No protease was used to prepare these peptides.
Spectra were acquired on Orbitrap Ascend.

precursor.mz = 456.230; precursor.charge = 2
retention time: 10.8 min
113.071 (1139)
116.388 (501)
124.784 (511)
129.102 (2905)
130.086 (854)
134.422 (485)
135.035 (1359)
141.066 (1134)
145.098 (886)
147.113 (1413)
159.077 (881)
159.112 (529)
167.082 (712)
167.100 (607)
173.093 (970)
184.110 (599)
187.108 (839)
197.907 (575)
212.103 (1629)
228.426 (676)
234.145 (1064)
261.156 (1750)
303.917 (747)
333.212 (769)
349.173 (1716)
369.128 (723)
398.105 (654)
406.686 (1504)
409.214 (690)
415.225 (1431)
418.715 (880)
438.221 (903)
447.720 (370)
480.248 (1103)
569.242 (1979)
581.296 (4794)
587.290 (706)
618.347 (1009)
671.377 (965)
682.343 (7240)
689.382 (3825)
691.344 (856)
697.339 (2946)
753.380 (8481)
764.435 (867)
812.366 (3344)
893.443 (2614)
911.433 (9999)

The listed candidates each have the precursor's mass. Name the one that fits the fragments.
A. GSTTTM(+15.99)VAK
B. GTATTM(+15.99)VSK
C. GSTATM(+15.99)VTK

B - GTATTM(+15.99)VSK.

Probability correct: 99%
Assignments:
- y7+, 753.380
- y6+, 682.343
- y5+, 581.296
- y7-CH4SO+, 689.382
- y1-H2O+, 129.102
- b3-H2O+, 212.103
- y1+, 147.113
- b2-H2O+, 141.066
- y4+, 480.248
- y2+, 234.145
- y6-CH4SO+, 618.347
- b2+, 159.077
- y8-H2O++, 418.715
- y1-NH3+, 130.086
- y3+, 333.212
- parent-NH3++, 447.720